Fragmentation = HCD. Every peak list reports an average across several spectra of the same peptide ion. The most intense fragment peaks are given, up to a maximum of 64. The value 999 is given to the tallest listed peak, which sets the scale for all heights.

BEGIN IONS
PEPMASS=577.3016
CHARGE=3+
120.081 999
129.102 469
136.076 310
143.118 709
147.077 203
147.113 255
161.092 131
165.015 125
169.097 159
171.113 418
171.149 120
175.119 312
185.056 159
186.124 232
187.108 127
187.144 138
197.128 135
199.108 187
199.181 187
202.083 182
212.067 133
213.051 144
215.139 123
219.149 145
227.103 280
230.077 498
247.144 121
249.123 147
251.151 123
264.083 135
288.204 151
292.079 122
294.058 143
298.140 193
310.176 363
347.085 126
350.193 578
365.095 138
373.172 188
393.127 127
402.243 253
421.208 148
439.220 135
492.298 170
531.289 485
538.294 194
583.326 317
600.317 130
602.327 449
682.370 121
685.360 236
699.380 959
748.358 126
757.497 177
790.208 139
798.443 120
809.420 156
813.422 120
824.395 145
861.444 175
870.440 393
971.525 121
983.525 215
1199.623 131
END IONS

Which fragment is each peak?
175.119 y(1) +R; 402.243 y(3) +IN; 531.289 y(4) +E; 602.327 y(5) +A; 699.380 y(6) +P; 350.193 y(6)++; 813.422 y(7) +N; 870.440 y(8) +G; 983.525 y(9) +L; 171.113 b(2) +GI; 143.118 a(2); 298.140 internal-PAE

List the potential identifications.
GIATC[+57.0215]V[+31.9898]LLGNPAEINR
Reliability: very high

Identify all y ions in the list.
y1, y3, y4, y5, y6, y7, y8 and y9.

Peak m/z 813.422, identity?
At m/z 813.422 the ion is y(7), which denotes the last 7 residues (NPAEINR), charge 1+.

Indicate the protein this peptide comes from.
Phosphate acetyltransferase (pta, P0A9M8), residues 428 to 443.